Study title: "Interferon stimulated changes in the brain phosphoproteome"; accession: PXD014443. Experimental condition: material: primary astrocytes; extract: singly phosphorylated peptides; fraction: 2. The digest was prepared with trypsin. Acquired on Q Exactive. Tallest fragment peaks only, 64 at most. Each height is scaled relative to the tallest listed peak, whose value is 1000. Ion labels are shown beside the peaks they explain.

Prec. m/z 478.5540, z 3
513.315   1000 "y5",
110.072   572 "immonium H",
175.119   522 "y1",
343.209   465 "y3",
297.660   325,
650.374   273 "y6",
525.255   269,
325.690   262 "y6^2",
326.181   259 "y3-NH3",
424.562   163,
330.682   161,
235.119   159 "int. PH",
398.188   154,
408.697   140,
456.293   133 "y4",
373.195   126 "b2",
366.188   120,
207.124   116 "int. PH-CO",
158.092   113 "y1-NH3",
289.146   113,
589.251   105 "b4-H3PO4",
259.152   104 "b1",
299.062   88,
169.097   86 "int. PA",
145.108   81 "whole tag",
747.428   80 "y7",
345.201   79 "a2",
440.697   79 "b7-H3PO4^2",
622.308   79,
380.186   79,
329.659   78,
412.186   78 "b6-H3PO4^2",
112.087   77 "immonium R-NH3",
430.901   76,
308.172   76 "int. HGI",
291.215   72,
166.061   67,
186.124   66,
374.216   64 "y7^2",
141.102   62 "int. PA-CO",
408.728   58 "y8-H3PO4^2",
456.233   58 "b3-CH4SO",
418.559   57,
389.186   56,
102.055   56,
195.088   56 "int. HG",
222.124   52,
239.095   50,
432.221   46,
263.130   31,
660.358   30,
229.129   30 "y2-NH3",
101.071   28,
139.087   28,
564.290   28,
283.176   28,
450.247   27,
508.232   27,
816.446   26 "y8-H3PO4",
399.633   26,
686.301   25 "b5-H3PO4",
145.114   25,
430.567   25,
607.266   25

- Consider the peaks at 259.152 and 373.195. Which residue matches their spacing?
  That is a gap of 114.043, so it matches asparagine (N) (residue mass 114.043).

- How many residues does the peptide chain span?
  11 residues.

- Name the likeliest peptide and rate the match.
  [iTRAQ4plex]-NNM[Oxidation]S[Phospho]PHGIPAR, confident